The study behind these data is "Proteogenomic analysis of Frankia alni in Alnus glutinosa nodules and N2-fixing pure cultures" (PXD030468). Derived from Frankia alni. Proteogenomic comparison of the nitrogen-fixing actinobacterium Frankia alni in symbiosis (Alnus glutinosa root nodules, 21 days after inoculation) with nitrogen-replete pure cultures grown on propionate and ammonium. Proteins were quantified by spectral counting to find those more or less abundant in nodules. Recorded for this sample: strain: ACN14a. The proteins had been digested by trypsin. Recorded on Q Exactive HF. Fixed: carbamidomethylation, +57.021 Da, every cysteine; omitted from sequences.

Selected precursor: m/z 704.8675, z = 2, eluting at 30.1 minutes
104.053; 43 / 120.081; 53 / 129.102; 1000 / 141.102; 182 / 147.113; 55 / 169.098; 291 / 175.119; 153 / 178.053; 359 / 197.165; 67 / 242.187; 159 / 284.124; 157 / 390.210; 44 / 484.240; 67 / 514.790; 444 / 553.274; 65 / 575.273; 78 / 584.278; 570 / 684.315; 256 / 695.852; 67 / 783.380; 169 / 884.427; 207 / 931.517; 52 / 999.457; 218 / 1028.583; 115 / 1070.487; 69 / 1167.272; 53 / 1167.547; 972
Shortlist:
1. KLPADTVMYSAGR (near certain)
Modifications: none | Precursor mass error: +1.7 ppm | Matched intensity: 62% | Bonds covered: 9 of 12 | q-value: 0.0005 | From protein: NAD(P)(+) transhydrogenase (Si-specific) (sthA, Q0RCP8) | Species: Frankia alni | Measured neutral mass: 1407.720 Da
Peak annotations:
  104.053 imm. M
  141.102 int PA-CO
  169.098 int PA
  175.119 y1
  242.187 b2
  284.124 int PAD
  390.210 y4
  484.240 int PADTV
  553.274 y5
  575.273 y11-H2O^2
  584.278 y11^2
  684.315 y6
  783.380 y7
  884.427 y8
  999.457 y9
  1070.487 y10
  1167.547 y11